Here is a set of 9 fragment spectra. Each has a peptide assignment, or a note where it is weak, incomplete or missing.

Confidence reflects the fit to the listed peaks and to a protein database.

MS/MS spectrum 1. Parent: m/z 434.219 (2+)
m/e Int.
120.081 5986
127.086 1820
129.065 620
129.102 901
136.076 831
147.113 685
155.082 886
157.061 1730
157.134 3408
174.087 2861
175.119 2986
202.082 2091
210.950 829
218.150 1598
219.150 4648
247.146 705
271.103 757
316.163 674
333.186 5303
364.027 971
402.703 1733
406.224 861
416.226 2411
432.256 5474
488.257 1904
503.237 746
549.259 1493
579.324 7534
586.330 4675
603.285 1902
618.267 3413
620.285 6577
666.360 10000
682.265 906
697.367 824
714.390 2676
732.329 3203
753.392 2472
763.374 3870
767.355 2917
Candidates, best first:
1. NSSFVASR	98%
Backbone bonds with an ion: 6 of 7 | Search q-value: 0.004
Peak labels: y1 175.12, y3 333.19, y4 432.26, y5 579.32, y6 666.36, y7 753.39, b2 202.08, y3-NH3 316.16, b3-H2O 271.10, a2 174.09, int. FV-CO 219.15, int. FV 247.15, F immonium 120.08

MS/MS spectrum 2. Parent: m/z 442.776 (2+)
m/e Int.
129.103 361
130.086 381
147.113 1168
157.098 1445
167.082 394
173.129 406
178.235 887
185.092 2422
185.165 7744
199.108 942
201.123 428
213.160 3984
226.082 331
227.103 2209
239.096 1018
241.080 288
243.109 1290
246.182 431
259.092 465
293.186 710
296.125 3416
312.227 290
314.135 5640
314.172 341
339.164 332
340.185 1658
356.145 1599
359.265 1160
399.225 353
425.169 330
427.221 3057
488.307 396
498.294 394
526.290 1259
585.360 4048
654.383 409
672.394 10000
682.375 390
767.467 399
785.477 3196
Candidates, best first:
1. VLSPELVK	99%
Backbone bonds with an ion: 7 of 7 | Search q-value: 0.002
Peak labels: y1 147.11, y2 246.18, y3 359.27, y4 488.31, y5 585.36, y5 2+ 293.19, y6 672.39, y7 785.48, b2 213.16, b5 526.29, y1-H2O 129.10, y1-NH3 130.09, y6-H2O 654.38, y7-H2O 767.47, a2 185.17, a5 498.29, int. SP-CO 157.10, int. SP-H2O 167.08, int. LS-CO 173.13, int. SP 185.09, int. PE-CO 199.11, int. LS 201.12, int. PE 227.10, int. SPE-H2O 296.13, int. SPE 314.14, int. PEL 340.19, int. LSPE 427.22

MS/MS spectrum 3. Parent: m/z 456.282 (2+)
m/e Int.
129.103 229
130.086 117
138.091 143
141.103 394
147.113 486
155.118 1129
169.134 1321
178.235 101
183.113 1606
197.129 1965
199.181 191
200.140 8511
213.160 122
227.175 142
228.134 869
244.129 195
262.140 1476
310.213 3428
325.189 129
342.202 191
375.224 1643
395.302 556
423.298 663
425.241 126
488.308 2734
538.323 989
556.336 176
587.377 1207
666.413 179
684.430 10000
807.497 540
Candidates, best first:
1. NLPVLIDK	95%
Backbone bonds with an ion: 6 of 7 | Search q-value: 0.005
Peak labels: y1 147.11, y2 262.14, y3 375.22, y4 488.31, y5 587.38, y6 684.43, b2 228.13, b3 325.19, y1-H2O 129.10, y1-NH3 130.09, y2-H2O 244.13, y6-H2O 666.41, a2 200.14, int. PV-CO 169.13, int. PV 197.13, int. LI-CO 199.18, int. VL 213.16, int. LI 227.18, int. LPV 310.21, int. LID 342.20, int. LPVL 423.30, int. PVLID 538.32

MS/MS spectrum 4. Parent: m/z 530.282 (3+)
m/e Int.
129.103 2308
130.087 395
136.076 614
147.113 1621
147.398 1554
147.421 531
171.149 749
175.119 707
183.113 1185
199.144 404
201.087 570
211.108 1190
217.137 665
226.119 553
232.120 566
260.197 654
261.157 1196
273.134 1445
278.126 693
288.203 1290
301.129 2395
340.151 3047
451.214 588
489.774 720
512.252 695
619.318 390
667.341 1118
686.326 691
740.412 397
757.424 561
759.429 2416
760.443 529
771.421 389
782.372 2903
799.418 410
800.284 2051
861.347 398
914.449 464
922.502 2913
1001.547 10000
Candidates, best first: no peptide assigned

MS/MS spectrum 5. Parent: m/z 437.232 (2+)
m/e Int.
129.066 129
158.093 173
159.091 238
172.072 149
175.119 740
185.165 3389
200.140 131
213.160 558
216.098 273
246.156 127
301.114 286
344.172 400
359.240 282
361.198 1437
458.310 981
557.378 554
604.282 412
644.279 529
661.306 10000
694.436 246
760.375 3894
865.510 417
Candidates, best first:
1. IVGNEWR	95%
Backbone bonds with an ion: 5 of 6 | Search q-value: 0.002
Peak labels: y1 175.12, y2 361.20, y4 604.28, y5 661.31, y6 760.38, b2 213.16, y1-NH3 158.09, y2-NH3 344.17, y5-NH3 644.28, a2 185.17, int. GN 172.07, int. GNE 301.11, W immonium 159.09

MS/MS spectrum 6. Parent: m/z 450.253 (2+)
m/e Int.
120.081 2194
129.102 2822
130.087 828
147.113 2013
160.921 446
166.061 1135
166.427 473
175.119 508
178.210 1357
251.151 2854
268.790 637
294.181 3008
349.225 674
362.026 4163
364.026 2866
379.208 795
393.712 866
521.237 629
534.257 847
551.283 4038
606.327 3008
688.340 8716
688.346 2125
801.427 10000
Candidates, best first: not identified

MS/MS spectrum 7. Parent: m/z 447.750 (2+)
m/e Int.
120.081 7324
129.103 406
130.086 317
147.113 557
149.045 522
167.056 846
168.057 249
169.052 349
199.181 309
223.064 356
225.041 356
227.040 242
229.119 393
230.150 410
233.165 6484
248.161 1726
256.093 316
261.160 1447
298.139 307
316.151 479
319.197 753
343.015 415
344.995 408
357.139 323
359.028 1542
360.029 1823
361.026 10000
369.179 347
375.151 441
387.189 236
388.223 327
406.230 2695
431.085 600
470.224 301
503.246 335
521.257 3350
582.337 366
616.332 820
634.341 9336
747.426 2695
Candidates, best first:
1. FLIDSATK	99%
Backbone bonds with an ion: 7 of 7 | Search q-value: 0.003
Peak labels: y1 147.11, y2 248.16, y3 319.20, y4 406.23, y5 521.26, y6 634.34, y7 747.43, b2 261.16, y1-H2O 129.10, y1-NH3 130.09, y2-H2O 230.15, y4-H2O 388.22, y5-H2O 503.25, y6-H2O 616.33, a2 233.17, int. ID 229.12, int. IDS-H2O 298.14, int. IDS 316.15, int. DSAT 375.15, int. IDSA 387.19, F immonium 120.08

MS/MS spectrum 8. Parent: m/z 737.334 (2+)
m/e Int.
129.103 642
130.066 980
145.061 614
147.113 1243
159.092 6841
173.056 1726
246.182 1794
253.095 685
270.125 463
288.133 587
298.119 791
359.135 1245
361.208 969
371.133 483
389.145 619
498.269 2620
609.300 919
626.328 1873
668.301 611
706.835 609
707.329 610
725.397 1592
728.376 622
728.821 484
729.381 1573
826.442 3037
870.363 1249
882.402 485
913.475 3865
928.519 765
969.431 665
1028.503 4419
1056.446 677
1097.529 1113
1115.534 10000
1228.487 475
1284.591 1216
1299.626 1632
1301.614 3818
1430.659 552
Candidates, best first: none found

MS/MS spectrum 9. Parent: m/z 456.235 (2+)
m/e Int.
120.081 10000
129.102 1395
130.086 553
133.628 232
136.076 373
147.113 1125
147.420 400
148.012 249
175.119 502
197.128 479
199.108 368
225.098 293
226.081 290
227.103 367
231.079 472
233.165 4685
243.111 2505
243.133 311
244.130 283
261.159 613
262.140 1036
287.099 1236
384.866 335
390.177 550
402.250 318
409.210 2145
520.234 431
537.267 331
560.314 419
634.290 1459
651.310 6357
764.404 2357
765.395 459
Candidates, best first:
1. FLNQFDK	98%
Backbone bonds with an ion: 6 of 6 | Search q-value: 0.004
Peak labels: y1 147.11, y2 262.14, y3 409.21, y4 537.27, y5 651.31, y6 764.40, b2 261.16, y1-H2O 129.10, y1-NH3 130.09, y2-H2O 244.13, y4-NH3 520.23, y5-NH3 634.29, a2 233.17, int. NQ 243.11, int. NQF 390.18, F immonium 120.08

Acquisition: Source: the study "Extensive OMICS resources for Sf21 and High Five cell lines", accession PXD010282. Species listed for the study: Spodoptera frugiperda and Trichoplusia ni. Proteins were proteolysed with trypsin. Multiply charged fragments may be listed at their singly charged m/z, since the data were charge-deconvoluted.